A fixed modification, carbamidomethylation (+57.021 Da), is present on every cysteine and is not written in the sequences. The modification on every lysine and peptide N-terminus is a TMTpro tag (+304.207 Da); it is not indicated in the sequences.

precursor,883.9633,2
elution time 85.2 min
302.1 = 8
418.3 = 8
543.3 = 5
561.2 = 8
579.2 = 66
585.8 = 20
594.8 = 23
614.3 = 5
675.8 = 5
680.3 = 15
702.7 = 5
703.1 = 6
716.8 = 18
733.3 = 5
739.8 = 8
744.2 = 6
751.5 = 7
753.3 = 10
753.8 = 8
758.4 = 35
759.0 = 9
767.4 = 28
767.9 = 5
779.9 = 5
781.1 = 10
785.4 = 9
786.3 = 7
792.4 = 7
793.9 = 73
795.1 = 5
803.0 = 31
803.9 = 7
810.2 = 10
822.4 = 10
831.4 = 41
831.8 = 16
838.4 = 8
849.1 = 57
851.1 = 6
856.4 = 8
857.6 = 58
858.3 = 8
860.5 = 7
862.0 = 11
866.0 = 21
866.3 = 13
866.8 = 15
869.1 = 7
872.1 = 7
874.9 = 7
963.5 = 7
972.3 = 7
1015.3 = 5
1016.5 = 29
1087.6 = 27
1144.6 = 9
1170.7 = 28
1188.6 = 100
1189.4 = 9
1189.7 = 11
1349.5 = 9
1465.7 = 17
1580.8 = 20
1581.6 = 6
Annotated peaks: b7 (1188.6); b11-H2O++ (793.9); y6 (579.2); b12++ (831.4); b10-H2O++ (758.4); b11++ (803.0); y10 or b5 (1016.5); b10++ (767.4); b7-H2O (1170.7); b6 (1087.6); b7++ (594.8); b9++ (716.8); y7 (680.3); b7 isotope (1189.4); y12 (1349.5); b1 (418.3); y6-H2O (561.2); b3 (751.5); a4 (860.5); precursor-H2O++ (874.9); y8-H2O (733.3); y12++ (675.8)
Candidate: IWFHQATPFTAGS (almost certain)
Mods: only the fixed ones | Molecular formula: C78[13C]7H120N18[15N]2O21 | Precursor mass error: +0.5 ppm | Cleavages seen: 8 of 12 | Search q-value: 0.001 | Organism: Streptomyces formicae | Observed mass: 1765.912 Da

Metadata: Sample species: Streptomyces formicae. The enzyme used for digestion was trypsin. These are CID spectra acquired on Orbitrap Eclipse. MS2 resolution: low (0.5 m/z tolerance).